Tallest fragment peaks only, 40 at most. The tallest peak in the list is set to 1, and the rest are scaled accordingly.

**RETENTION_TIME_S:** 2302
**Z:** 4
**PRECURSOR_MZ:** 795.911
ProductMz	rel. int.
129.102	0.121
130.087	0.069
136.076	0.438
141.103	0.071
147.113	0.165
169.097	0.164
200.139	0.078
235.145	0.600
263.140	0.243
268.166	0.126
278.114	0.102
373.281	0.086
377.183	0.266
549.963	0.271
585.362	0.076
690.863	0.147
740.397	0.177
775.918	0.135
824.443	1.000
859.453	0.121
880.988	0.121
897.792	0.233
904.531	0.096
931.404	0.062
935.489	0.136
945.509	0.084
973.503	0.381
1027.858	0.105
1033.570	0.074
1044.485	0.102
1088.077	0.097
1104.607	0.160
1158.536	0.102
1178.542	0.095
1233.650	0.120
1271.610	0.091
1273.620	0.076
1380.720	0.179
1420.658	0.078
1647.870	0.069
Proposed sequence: VYNLDGSEKGDIELPAVFEAEYRPDLIK (very high, 99%)
Formula: C144H222N34O47; Backbone bonds with an ion: 20 of 27; Protein's organism: Methanococcus maripaludis; Precursor neutral mass: 3179.615 Da; Residues whose order the peaks leave open: G6-K9, G10-D11, Y22-R23, P24-D25
Identified fragments: 824.443 -> y14^2; 235.145 -> a2; 136.076 -> imm(Y); 973.503 -> y26^3; 549.963 -> y14^3; 377.183 -> b3; 263.140 -> b2; 897.792 -> y24^3; 1380.720 -> y11; 740.397 -> y12^2; 147.113 -> y1; 169.097 -> int PA; 1104.607 -> y9; 690.863 -> y11^2; 935.489 -> y25^3; 775.918 -> y13^2; 268.166 -> int PAV; 880.988 -> y15^2; 859.453 -> y23^3; 129.102 -> y1-H2O; 1233.650 -> y10; 1027.858 -> y27^3; 278.114 -> int YN; 1088.077 -> y19^2; 904.531 -> y7; 1178.542 -> b11; 373.281 -> y3; 945.509 -> y16^2; 1420.658 -> b13; 1273.620 -> b12-H2O; 585.362 -> y5; 1033.570 -> y8; 141.103 -> int PA-CO; 130.087 -> y1-NH3; 1647.870 -> y14

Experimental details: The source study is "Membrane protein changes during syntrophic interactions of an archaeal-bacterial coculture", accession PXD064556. The study covers Nitratidesulfovibrio vulgaris str. Hildenborough and Methanococcus maripaludis S2. Recorded for this sample: treatment: monoculture; material: whole cells; medium: CCMA medium, anaerobic, 37 °C; time: stationary phase. Protein digestion was performed with trypsin. Run on Orbitrap Exploris 480, fragmented with HCD.